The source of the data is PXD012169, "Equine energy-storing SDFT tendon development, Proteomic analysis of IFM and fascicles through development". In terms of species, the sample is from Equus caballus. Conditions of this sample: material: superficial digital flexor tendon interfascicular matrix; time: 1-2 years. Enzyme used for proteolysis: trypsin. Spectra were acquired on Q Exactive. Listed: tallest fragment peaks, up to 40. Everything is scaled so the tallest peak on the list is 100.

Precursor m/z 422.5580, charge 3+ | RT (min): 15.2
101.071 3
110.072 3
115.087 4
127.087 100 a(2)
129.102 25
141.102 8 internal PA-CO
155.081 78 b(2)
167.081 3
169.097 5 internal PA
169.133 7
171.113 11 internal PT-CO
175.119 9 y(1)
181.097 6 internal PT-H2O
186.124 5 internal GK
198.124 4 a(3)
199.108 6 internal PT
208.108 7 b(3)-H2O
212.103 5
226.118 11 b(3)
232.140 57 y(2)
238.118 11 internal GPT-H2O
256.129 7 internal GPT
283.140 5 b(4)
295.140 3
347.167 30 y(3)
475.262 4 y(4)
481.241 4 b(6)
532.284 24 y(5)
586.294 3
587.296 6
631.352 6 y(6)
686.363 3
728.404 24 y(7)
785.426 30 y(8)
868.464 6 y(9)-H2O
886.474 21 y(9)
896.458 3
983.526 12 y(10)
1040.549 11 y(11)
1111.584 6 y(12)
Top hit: GPAGPTGPVGKDGR (confidence 0.99)
Elemental formula: C53H88N18O18
Share of listed intensity explained: 88%
Backbone bonds with an ion: 12 of 13
Protein: Collagen type I alpha 2 chain (COL1A2, F6RTI8)
Organism: Equus caballus